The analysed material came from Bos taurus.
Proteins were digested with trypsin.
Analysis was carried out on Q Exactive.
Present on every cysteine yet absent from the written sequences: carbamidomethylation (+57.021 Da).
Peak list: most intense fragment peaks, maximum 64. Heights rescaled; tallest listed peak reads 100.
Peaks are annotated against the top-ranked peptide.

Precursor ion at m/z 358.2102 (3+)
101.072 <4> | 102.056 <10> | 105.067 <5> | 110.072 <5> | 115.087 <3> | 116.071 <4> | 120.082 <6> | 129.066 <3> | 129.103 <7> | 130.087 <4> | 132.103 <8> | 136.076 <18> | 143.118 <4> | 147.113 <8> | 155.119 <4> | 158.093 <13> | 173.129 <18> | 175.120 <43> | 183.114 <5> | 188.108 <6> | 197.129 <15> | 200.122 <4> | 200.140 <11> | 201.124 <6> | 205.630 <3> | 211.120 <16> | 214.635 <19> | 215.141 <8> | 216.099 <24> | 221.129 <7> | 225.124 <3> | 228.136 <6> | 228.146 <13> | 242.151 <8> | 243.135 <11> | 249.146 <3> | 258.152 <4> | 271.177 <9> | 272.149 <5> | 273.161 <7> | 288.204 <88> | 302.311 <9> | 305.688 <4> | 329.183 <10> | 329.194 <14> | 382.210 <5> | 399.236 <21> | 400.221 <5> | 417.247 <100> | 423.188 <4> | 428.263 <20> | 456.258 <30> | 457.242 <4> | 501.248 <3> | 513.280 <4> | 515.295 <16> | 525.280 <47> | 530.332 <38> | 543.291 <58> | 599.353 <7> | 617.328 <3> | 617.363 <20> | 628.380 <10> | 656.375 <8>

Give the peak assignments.
175.120 is y1; 288.204 is y2; 417.247 is y3; 530.332 is y4; 617.363 is y5; 228.146 is b2; 456.258 is b4; 543.291 is b5; 272.149 is b5++; 656.375 is b6; 158.093 is y1-NH3; 271.177 is y2-NH3; 399.236 is y3-H2O; 400.221 is y3-NH3; 200.122 is y3-H2O++; 599.353 is y5-H2O; 211.120 is b2-NH3; 525.280 is b5-H2O; 329.194 is a3; 428.263 is a4; 515.295 is a5; 628.380 is a6; 173.129 is int. SL-CO; 183.114 is int. SL-H2O; 201.124 is int. SL; 215.141 is int. LE-CO; 225.124 is int. LE-H2O; 243.135 is int. LE; 102.056 is immonium E

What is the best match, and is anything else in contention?
AREVSLEIR [high]

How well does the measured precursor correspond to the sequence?
The calculated m/z is 358.2085, so the error is +4.8 ppm.

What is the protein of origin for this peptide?
Hyaluronan and proteoglycan link protein 3 (HAPLN3, A5PK97), residues 126 to 134.

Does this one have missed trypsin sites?
Cleavage did not occur after R2; the total is 1.

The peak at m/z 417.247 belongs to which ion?
That peak, m/z 417.247, is y3: the last 3 residues (EIR), charge 1+.